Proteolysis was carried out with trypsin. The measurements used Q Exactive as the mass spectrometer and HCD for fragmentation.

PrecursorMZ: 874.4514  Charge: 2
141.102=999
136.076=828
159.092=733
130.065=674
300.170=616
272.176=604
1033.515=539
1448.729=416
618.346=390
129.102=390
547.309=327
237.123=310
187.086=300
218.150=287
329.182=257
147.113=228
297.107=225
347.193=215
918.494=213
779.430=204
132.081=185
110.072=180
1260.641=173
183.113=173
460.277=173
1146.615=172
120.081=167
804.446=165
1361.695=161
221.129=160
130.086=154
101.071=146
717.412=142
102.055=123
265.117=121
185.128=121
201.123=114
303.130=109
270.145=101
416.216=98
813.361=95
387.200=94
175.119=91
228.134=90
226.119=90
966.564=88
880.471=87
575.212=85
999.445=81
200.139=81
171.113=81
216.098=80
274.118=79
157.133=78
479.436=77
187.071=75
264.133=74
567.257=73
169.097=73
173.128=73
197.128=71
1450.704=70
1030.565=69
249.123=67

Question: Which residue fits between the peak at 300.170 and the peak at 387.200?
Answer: Spacing 87.030 -> serine (S), residue mass 87.032.

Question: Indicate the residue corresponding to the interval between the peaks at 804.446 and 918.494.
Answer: A residue mass of 114.043, that of asparagine (N), matches the observed gap of 114.048.

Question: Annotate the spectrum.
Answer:
147.11,y1 +K
218.15,y2 +A
347.19,y3 +E
460.28,y4 +I
547.31,y5 +S
618.35,y6 +A
717.41,y7 +V
804.45,y8 +S
918.49,y9 +N
1033.52,y10 +D
1260.64,y12 +NL
1361.70,y13 +T
1448.73,y14 +S
300.17,b2 +LW
387.20,b3 +S
129.10,y1-H2O
130.09,y1-NH3
200.14,y2-H2O
201.12,y2-NH3
329.18,y3-H2O
272.18,a2
171.11,internal-VA
216.10,internal-TN
228.13,internal-NL
274.12,internal-WS
303.13,internal-STN
416.22,internal-STNL
102.06,immonium E
159.09,immonium W

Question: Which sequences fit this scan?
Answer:
1) LWSTNLDNSVASIEAK 99%

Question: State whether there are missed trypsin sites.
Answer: Zero missed sites.

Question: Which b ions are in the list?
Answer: b2 and b3.